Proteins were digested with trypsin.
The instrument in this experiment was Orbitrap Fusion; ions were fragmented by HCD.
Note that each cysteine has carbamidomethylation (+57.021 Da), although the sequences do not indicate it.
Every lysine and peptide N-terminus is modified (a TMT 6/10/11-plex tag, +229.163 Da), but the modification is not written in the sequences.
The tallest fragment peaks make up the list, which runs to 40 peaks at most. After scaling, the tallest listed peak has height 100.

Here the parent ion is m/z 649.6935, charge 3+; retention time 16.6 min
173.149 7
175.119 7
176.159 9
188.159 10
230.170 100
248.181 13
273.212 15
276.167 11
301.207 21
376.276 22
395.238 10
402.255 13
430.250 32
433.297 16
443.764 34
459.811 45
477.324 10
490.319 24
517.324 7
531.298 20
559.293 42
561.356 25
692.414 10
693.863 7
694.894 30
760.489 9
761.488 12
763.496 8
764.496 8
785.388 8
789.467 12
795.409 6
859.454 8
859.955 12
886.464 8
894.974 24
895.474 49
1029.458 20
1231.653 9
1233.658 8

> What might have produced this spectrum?
AEEPEEDKAGGK, 0.99

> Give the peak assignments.
y1 at 376.28; y2 at 433.30; y3 at 490.32; y4 at 561.36; y5++ at 459.81; y6++ at 517.32; y9++ at 694.89; b1 at 301.21; b2 at 430.25; b3 at 559.29; b5 at 785.39; b7 at 1029.46; b8++ at 693.86; a1 at 273.21; a2 at 402.26; a3 at 531.30; cleaved tag at 230.17

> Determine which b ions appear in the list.
b1, b2, b3, b5, b7 and b8.

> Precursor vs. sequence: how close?
Theoretical m/z 649.6928; mass error +1.1 ppm.

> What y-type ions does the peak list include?
y1, y2, y3, y4, y5, y6 and y9.

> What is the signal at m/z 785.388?
m/z 785.388 = b5; the first 5 residues (AEEPE), charge 1+.